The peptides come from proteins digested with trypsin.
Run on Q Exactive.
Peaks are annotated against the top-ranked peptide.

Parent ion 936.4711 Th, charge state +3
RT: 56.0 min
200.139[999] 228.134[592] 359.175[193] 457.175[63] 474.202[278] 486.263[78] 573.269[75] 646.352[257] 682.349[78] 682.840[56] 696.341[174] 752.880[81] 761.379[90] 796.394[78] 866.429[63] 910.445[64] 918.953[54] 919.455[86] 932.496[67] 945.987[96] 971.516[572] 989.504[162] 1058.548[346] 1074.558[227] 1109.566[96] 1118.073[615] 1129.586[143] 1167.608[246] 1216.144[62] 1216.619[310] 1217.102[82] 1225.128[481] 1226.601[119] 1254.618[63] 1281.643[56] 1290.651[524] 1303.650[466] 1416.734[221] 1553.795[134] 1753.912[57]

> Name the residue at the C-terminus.
Arginine, written R.

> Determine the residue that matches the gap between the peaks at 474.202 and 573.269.
Delta = 99.067; match: valine (V) (residue mass 99.068).

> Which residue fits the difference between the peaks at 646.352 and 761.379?
Gap 115.027: aspartate (D), residue mass 115.027.

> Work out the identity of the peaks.
m/z 646.352: y5
m/z 761.379: y6 +D
m/z 971.516: y8 +PI
m/z 486.263: y8(2+)
m/z 1058.548: y9 +S
m/z 1129.586: y10 +A
m/z 1216.619: y11 +S
m/z 1303.650: y12 +S
m/z 1416.734: y13 +L
m/z 1553.795: y14 +H
m/z 1753.912: y16 +SL
m/z 945.987: y17(2+) +H
m/z 989.504: y18(2+) +S
m/z 1074.558: y20(2+) +GL
m/z 1118.073: y21(2+) +S
m/z 1167.608: y22(2+) +V
m/z 1225.128: y23(2+) +D
m/z 1290.651: y24(2+) +M
m/z 228.134: b2 +NL
m/z 359.175: b3 +M
m/z 474.202: b4 +D
m/z 573.269: b5 +V
m/z 1254.618: b12
m/z 696.341: b13(2+) +H
m/z 752.880: b14(2+) +L
m/z 796.394: b15(2+) +S
m/z 918.953: b18(2+) +SAS
m/z 1109.566: y21-NH3(2+)
m/z 1281.643: y24-H2O(2+)
m/z 457.175: b4-NH3
m/z 866.429: b17-H2O(2+)
m/z 910.445: b18-NH3(2+)
m/z 200.139: a2
m/z 919.455: b18(2+) 13C

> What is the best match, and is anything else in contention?
NLMDVSGLSHSLHLSSASPIDEQTLR
Estimated confidence: 0.99

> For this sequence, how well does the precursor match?
The m/z calculates to 936.4713, so the error is -0.2 ppm.

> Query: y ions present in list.
y5, y6, y8, y9, y10, y11, y12, y13, y14, y16, y17, y18, y20, y21, y22, y23 and y24.

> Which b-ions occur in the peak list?
b2, b3, b4, b5, b12, b13, b14, b15 and b18.

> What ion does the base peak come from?
Assignment for m/z 200.139: a2, i.e. the first 2 residues (NL), charge 1+, minus CO.